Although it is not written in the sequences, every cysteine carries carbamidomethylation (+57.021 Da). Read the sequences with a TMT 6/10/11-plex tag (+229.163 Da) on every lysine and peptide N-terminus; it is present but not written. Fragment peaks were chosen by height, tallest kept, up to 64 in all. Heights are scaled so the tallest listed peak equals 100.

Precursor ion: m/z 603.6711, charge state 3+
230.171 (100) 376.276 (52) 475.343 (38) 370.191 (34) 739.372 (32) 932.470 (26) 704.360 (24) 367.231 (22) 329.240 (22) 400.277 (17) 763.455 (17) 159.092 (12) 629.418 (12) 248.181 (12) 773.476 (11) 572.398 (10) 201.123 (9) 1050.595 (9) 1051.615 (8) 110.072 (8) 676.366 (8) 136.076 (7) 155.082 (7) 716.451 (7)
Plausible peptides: {"HWADLSPGSGPVK": "very high, 99%"}
Elemental formula: C77[13C]8H131N19[15N]2O22 | Monoisotopic mass: 1807.9987 Da | Protein match: Hemoglobin subunit alpha (hbaa1, Q90487) | Position in protein: 46-58 | Measured neutral mass: 1807.991 Da | Residues the ladder does not order: W2-D4, L5-P7
Fragment annotation: 376.276 [y1 +K] | 475.343 [y2 +V] | 572.398 [y3 +P] | 629.418 [y4 +G] | 716.451 [y5 +S] | 773.476 [y6 +G] | 367.231 [b1 +H] | 739.372 [b4 +WAD] | 370.191 [b4++] | 155.082 [PG internal] | 201.123 [LS internal] | 110.072 [immonium H] | 159.092 [immonium W] | 230.171 [whole tag]

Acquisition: This one is from Danio rerio. Conditions of this sample: material: liver; time: 21 days exposure. Digestion of the proteins employed trypsin. The experiment used Q Exactive as its mass spectrometer.